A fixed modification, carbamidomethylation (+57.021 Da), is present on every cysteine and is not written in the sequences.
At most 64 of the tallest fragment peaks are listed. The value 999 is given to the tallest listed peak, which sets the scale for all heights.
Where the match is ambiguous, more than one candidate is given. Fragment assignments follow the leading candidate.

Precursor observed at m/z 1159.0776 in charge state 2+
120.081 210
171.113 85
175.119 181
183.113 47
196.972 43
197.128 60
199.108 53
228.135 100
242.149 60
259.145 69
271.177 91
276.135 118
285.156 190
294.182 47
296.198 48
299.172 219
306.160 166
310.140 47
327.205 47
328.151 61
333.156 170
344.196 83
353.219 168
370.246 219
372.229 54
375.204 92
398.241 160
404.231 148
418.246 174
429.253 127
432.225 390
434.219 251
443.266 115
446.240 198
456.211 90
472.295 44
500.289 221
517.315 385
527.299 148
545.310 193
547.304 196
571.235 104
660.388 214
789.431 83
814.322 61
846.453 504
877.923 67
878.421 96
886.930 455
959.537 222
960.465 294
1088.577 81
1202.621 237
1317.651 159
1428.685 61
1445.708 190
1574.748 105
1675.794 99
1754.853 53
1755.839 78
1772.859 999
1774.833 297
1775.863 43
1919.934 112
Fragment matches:
  175.119 y1+ +R
  306.160 y2+ +M
  434.219 y3+ +Q
  547.304 y4+ +L
  660.388 y5+ +L
  789.431 y6+ +E
  846.453 y7+ +G
  959.537 y8+ +I
  1088.577 y9+ +E
  1202.621 y10+ +N
  1317.651 y11+ +D
  1445.708 y12+ +Q
  1574.748 y13+ +E
  1675.794 y14+ +T
  1772.859 y15+ +P
  886.930 y15++
  1919.934 y16+ +F
  960.465 y16++
  327.205 b4+
  398.241 b5+ +A
  545.310 b6+ +F
  1428.685 y12-NH3+
  1754.853 y15-H2O+
  1755.839 y15-NH3+
  877.923 y15-H2O++
  878.421 y15-NH3++
  527.299 b6-H2O+
  370.246 a5+
  517.315 a6+
  171.113 internal-GI
  199.108 internal-PT
  228.135 internal-GIG
  242.149 internal-LQ
  276.135 internal-GAF
  299.172 internal-GIGA
  310.140 internal-PTE-H2O
  328.151 internal-PTE
  456.211 internal-PTEQ
  571.235 internal-PTEQD
  120.081 Imm-F
Top hit: VGIGAFPTEQDNEIGELLQMR
Confidence: 99%
Modified residues: none
Error: -0.6 ppm
Share of listed intensity explained: 71%
Source protein: Adenylosuccinate synthetase isozyme 2 (ADSS2, Q5ZJL5)
Protein's organism: Gallus gallus
Observed mass: 2316.141 Da
Order not shown by the fragments: V1-G4

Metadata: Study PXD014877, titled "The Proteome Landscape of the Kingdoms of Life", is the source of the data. A survey of the proteomes of about 100 taxonomically diverse organisms from all kingdoms of life (bacteria, archaea, protists, fungi, plants, animals), measured with one standardized workflow using a microstructured chromatography column. Eukaryotic digests were split into 8 high-pH reversed-phase fractions, while prokaryotes were measured as single runs. The data are used to compare proteome composition across species and to train peptide property prediction. Sample details: organism: Gallus gallus; fraction: high-pH fraction 7. The proteins had been digested by trypsin. Peptides were fragmented with HCD and the spectra were recorded on Q Exactive.